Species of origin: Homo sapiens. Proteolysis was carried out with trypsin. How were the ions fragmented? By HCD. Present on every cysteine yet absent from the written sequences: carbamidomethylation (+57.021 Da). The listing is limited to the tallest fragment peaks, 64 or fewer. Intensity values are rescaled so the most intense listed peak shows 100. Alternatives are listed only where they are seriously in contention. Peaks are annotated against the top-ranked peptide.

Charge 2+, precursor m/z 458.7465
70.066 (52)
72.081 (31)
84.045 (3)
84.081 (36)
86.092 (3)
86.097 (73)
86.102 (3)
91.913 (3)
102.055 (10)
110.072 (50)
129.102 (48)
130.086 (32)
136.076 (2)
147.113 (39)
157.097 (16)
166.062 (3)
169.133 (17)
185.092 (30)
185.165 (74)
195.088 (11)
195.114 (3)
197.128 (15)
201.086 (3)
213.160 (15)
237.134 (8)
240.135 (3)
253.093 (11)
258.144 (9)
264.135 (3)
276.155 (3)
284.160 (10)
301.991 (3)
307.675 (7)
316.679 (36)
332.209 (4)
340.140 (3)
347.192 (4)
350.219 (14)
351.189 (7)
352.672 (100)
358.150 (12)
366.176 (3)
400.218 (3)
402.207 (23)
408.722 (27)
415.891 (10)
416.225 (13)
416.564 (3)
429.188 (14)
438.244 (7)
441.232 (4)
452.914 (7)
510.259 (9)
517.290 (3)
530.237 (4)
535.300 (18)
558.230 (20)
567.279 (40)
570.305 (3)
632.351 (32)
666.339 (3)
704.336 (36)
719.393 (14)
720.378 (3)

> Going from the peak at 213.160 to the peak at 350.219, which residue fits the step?
Gap of 137.059 observed, consistent with residue mass 137.059 for histidine (H).

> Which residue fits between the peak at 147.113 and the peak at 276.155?
For a gap of 129.042, the match is glutamate (E), with residue mass 129.043.

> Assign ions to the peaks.
y1: 147.11
y2: 276.16
y3: 347.19
y4: 510.26
y5: 567.28
y6: 704.34
y6++: 352.67
y7++: 402.21
b2: 213.16
b3: 350.22
b5: 570.31
y1-H2O: 129.10
y1-NH3: 130.09
y2-H2O: 258.14
b3-H2O: 332.21
a2: 185.17
int(HG): 195.09
int(AE): 201.09
int(VH): 237.13
int(HGY): 358.15
int(HGYA): 429.19
imm. V: 72.08
imm. E-H2O: 84.05
imm. K-NH3: 84.08
imm. L/I: 86.10
imm. E: 102.06
imm. H: 110.07
imm. Y: 136.08

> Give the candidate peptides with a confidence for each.
IVHGYAEK
How sure: 99%
Likely also present: VPSPPPGHK, 2+, precursor 458.26. Ions: b2 197.13, b3 284.16, y4 438.24, y5 535.30, y6 632.35